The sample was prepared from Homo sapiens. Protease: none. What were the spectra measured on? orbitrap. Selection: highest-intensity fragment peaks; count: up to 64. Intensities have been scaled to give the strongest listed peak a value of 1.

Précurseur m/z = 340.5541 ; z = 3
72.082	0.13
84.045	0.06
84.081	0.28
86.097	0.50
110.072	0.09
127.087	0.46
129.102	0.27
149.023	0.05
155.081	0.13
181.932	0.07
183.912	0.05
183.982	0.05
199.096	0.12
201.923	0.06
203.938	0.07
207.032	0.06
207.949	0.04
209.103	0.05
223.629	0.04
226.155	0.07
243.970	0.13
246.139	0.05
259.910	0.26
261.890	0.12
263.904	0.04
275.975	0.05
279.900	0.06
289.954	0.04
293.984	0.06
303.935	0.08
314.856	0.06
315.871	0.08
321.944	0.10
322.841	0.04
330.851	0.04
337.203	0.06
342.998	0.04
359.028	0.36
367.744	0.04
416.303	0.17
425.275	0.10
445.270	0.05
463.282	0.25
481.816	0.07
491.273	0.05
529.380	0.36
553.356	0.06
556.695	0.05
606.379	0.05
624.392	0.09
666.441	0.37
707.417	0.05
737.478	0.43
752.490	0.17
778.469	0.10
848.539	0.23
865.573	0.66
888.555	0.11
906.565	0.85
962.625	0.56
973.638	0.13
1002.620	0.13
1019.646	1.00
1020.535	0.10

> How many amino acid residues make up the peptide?
The peptide has 9 residues.

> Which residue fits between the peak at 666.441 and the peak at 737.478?
It works out to 71.037, which fits alanine (A) (residue mass 71.037).

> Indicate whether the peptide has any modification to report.
Negative.

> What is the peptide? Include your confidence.
GPKAHIRKL
Chance of being right: 99%

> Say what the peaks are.
y4 at 529.380 | y5 at 666.441 | y6 at 737.478 | y7 at 865.573 | y8 at 962.625 | y8^2+ at 481.816 | b2 at 155.081 | b5 at 491.273 | b5^2+ at 246.139 | b8 at 888.555 | y7-NH3 at 848.539 | a2 at 127.087 | prec at 1019.646 | internal AH at 209.103 | internal PK at 226.155 | imm K-NH3 at 84.081 | imm L/I at 86.097 | imm H at 110.072

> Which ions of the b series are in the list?
b2, b5 and b8.

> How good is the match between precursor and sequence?
Calculation gives m/z 340.5539, hence an error of +0.5 ppm.